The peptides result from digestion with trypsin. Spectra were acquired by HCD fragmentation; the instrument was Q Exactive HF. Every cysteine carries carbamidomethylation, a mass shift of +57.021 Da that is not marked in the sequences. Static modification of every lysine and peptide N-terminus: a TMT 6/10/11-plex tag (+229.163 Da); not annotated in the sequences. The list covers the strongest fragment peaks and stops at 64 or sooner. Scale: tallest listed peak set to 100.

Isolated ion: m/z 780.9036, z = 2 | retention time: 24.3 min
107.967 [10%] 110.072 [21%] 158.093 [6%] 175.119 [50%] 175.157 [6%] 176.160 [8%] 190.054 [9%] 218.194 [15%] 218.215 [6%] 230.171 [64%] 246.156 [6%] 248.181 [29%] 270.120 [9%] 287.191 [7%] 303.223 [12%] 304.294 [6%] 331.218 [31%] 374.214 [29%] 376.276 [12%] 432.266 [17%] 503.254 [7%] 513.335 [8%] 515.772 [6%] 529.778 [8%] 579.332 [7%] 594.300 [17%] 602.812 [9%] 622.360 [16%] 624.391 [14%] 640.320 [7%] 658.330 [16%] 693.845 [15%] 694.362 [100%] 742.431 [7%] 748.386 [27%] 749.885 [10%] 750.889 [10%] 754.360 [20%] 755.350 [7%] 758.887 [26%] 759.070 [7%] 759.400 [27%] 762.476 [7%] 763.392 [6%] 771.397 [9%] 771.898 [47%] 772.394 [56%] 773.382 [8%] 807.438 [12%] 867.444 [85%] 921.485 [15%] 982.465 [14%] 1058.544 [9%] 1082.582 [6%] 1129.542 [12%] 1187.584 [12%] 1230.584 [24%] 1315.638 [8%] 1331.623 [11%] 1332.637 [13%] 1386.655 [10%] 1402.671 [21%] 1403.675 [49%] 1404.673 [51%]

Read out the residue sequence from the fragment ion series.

Precursor neutral mass is 1559.793 Da (m/z 780.9036, charge state 2+).

Reading from the C-terminal end, the y series starts at water plus a proton (19.018):
y1 175.119: +156.101 = R
y2 246.156: +71.037 = A
y3 374.214: +128.058 = Q
y4 503.254: +129.040 = E
y5 640.320: +137.066 = H
y? 754.360: +114.040 = perhaps N, or G + G
y? 867.444: +113.084 = L/I
y? 982.465: +115.021 = D
y? 1129.542: +147.077 = F
y? 1230.584: +101.042 = T
Intact peptide (MH+) less the final y ion: 330.22 = T with the terminal +229.16

b ladder, starting at 1.007 for a proton, read from the N-terminus:
b1 331.218: +330.211 = T with the terminal +229.16
b2 432.266: +101.048 = T
b3 579.332: +147.066 = F
b4 694.362: +115.030 = D
b5 807.438: +113.076 = L/I
b? 921.485: +114.047 = perhaps N, or G + G
b? 1058.544: +137.059 = H
b? 1187.584: +129.040 = E
b? 1315.638: +128.054 = Q
MH+ less water exceeds the last b ion by 227.15, corresponding to a mass that would fit A + R

From these steps alone: TTFDL[gap 114.047]HEQAR. Leu and Ile weigh the same, so both are written L.

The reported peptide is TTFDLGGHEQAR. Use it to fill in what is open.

GG accounts for the 114.047 gap (calc. 114.043).
Whole peptide: calculated 1559.790 Da, measured 1559.793.

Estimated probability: 99%
Fragment ions: 110.072 Imm-H | 158.093 y1-NH3+ | 175.119 y1+ | 230.171 whole tag | 246.156 y2+ | 303.223 a1+ | 331.218 b1+ | 374.214 y3+ | 432.266 b2+ | 503.254 y4+ | 529.778 b8++ | 579.332 b3+ | 594.300 b9++ | 640.320 y5+ | 658.330 b10++ | 693.845 b11++ | 694.362 b4+ | 754.360 y7+ | 771.898 parent-H2O++ | 772.394 parent-NH3++ | 807.438 b5+ | 867.444 y8+ | 921.485 b7+ | 982.465 y9+ | 1058.544 b8+ | 1129.542 y10+ | 1187.584 b9+ | 1230.584 y11+ | 1315.638 b10+